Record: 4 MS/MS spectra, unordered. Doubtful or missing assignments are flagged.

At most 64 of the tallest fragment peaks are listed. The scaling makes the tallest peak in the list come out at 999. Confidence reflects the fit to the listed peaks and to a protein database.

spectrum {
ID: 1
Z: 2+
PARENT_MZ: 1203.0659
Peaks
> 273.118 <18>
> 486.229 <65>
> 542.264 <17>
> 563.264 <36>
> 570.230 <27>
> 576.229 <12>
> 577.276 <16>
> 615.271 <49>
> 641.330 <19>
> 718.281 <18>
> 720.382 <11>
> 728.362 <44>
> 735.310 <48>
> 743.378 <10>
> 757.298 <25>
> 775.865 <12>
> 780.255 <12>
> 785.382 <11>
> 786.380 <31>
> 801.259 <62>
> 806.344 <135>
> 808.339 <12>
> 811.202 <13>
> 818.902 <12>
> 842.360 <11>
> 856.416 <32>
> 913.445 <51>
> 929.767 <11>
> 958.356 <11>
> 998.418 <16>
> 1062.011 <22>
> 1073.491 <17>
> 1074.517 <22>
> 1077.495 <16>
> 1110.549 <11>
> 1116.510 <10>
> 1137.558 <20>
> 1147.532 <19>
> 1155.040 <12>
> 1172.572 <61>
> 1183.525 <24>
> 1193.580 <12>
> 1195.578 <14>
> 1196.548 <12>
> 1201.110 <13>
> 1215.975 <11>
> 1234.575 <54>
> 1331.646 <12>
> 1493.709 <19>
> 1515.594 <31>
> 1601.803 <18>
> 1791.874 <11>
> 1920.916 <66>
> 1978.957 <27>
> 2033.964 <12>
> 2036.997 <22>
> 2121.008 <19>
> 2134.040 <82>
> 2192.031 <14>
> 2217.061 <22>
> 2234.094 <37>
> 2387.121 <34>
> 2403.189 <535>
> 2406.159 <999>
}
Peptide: NVASNQVC(+57.02)RSGPC(+57.02)HWPHRSR, more likely than not
Matched peaks: 486.229 = b5+; 1116.510 = b10+; 1137.558 = y19-NH3++; 1791.874 = y14+; 2033.964 = y16+; 2121.008 = y17+; 2192.031 = y18+

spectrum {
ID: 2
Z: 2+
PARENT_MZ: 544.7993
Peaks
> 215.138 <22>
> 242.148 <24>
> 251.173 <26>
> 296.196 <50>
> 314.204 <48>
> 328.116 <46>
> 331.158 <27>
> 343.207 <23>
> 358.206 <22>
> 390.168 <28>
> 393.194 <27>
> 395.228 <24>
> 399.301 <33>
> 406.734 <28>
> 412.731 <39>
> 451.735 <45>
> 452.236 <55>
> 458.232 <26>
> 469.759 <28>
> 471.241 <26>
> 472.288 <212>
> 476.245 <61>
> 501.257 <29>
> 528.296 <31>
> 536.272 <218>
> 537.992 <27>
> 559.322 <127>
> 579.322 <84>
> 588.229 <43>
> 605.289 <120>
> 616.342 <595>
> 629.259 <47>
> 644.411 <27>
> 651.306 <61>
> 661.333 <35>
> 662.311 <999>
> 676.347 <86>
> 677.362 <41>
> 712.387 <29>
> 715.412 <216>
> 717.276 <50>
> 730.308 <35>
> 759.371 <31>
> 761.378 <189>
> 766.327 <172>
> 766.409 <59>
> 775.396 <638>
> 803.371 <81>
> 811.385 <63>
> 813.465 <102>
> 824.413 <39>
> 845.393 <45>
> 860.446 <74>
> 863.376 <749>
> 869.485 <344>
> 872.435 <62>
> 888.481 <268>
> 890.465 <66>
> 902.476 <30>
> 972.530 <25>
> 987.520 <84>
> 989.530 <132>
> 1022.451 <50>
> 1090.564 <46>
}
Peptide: VTILGETAER, highly likely
Modifications: none; Calculated monoisotopic mass: 1087.5873 Da; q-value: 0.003
Matched peaks: 296.196 = b3-H2O+; 314.204 = b3+; 458.232 = y4-H2O+; 476.245 = y4+; 605.289 = y5+; 662.311 = y6+; 775.396 = y7+; 888.481 = y8+; 989.530 = y9+

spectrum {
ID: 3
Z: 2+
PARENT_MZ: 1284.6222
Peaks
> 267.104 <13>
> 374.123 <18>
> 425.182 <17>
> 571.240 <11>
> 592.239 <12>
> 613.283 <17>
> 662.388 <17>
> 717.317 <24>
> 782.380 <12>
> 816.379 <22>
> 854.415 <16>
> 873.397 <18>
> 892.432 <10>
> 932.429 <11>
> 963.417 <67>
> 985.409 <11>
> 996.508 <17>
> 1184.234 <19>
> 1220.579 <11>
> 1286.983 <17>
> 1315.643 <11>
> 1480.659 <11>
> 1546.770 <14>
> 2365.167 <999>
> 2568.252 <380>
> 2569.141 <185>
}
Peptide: unknown

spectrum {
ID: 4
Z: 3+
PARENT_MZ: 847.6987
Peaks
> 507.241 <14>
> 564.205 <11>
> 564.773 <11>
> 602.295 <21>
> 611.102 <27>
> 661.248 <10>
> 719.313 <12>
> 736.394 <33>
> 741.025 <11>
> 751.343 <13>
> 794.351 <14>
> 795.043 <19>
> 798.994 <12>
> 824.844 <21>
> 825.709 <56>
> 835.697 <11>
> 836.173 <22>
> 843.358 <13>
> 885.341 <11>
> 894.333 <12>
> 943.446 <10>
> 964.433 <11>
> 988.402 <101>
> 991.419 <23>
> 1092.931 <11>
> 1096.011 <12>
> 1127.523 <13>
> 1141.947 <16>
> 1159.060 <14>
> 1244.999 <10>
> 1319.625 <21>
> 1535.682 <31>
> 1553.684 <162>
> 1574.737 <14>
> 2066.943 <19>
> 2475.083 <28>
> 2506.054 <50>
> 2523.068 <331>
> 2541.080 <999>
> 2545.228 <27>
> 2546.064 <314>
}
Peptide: no reliable match

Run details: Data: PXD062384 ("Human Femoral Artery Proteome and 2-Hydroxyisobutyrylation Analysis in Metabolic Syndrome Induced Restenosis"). The sample was taken from Homo sapiens. The study examines how metabolic syndrome relates to restenosis after stenting in peripheral arterial disease, profiling the proteome and lysine 2-hydroxyisobutyrylation (Khib) in human femoral artery tissue. Whole-proteome and Khib-modified peptide analyses were performed on restenotic vessels from patients with and without metabolic syndrome. Tissue ground in liquid nitrogen, lysed in Triton X-100 buffer with protease inhibitors, acetone precipitated, trypsin digested, reduced and alkylated, desalted on Strata X SPE; Khib peptide enrichment for the modification analysis; timsTOF Pro LC-MS/MS. Peptides were generated by digestion with trypsin. The instrument in this experiment was timsTOF Pro. The peak lists were processed by MaxQuant, which moves fragments of known charge to their 1+ m/z.